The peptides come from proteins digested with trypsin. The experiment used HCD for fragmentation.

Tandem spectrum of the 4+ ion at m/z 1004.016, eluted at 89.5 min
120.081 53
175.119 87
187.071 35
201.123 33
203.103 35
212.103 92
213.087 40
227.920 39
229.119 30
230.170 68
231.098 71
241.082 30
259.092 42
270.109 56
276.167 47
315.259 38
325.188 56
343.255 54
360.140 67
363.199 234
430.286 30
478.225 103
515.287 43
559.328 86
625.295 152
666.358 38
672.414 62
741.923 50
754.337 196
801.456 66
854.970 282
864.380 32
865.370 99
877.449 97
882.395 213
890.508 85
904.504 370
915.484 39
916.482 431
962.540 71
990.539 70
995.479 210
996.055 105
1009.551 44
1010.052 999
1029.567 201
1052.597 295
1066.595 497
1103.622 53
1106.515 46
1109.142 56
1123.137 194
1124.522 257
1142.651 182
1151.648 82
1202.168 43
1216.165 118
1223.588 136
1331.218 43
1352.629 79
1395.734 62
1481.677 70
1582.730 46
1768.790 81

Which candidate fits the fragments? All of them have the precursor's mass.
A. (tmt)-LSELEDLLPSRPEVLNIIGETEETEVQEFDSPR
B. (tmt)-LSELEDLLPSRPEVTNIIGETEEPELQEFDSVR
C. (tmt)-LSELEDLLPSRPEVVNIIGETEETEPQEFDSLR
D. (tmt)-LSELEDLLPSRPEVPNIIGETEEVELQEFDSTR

(tmt)-LSELEDLLPSRPEVPNIIGETEEVELQEFDSTR, option D. Matched fragment ions of the b and y series: 13 for A, 12 for B, 12 for C and 32 for D.

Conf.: confident, 99%
Fragment annotation: y1 = 175.119, y2 = 276.167, y3 = 363.199, y4 = 478.225, y5 = 625.295, y6 = 754.337, y7 = 882.395, y8 = 995.479, y9 = 1124.522, y10 = 1223.588, y11 = 1352.629, y12 = 1481.677, y13 = 1582.730, y15 = 1768.790, b1 = 343.255, b2 = 430.286, b3 = 559.328, b4 = 672.414, b5 = 801.456, b6 = 916.482, b7 = 1029.567, b8 = 1142.651, b11(2+) = 741.923, b13(2+) = 854.970, b14(2+) = 904.504, b16(2+) = 1010.052, b17(2+) = 1066.595, b18(2+) = 1123.137, b19(2+) = 1151.648, b20(2+) = 1216.165, b22(2+) = 1331.218, b23(2+) = 1395.734, y7-H2O = 864.380, y7-NH3 = 865.370, y9-H2O = 1106.515, a1 = 315.259, internal-GE = 187.071, internal-DL-CO = 201.123, internal-ET-CO = 203.103, internal-PN = 212.103, internal-ET-H2O = 213.087, internal-DL = 229.119, internal-ET = 231.098, internal-EE-H2O = 241.082, internal-EE = 259.092, internal-PNI = 325.188, internal-ETE = 360.140, internal-PSRPEV = 666.358, immonium F = 120.081, intact tag = 230.170